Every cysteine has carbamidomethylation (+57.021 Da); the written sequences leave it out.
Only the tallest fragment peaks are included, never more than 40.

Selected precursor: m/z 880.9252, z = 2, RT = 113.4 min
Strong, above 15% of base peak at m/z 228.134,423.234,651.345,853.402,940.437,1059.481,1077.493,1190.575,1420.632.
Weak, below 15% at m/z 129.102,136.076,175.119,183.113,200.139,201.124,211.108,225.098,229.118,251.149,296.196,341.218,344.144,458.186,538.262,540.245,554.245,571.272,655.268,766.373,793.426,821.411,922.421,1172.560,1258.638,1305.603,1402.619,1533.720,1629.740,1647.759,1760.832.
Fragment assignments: y1 = 175.119; a2 = 200.139; int LD-28 = 201.124; b2-17 = 211.108; int HS = 225.098; b2 = 228.134; int LD = 229.118; int IH = 251.149; b3 = 341.218; int LDD = 344.144; y3 = 423.234; int NLDD = 458.186; y4 = 538.262; b5-17 = 554.245; b5 = 571.272; y5 = 651.345; y6 = 766.373; b7 = 821.411; y7 = 853.402; y8-18 = 922.421; y8 = 940.437; y9-18 = 1059.481; y9 = 1077.493; y10-18 = 1172.560; y10 = 1190.575; y11 = 1305.603; y12-18 = 1402.619; y12 = 1420.632; y13 = 1533.720; y14-18 = 1629.740; y14 = 1647.759; precursor = 1760.832
Best hit: INLDDIHSSDIDFTR
P(correct): 99%
Modified residues: none
Formula: C75H117N21O28
Theoretical neutral mass: 1759.8377 Da
Share of listed intensity explained: 93%
Bond coverage: 13 of 14
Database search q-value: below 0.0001
Measured neutral mass: 1759.836 Da

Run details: The material is from Schistosoma mansoni. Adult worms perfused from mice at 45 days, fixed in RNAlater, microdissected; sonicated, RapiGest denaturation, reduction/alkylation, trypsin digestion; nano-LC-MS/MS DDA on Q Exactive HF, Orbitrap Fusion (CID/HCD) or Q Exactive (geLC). Recorded for this sample: material: male head; time: adult, 45 days after mouse infection; sex: male. Enzymatic digestion was performed using trypsin.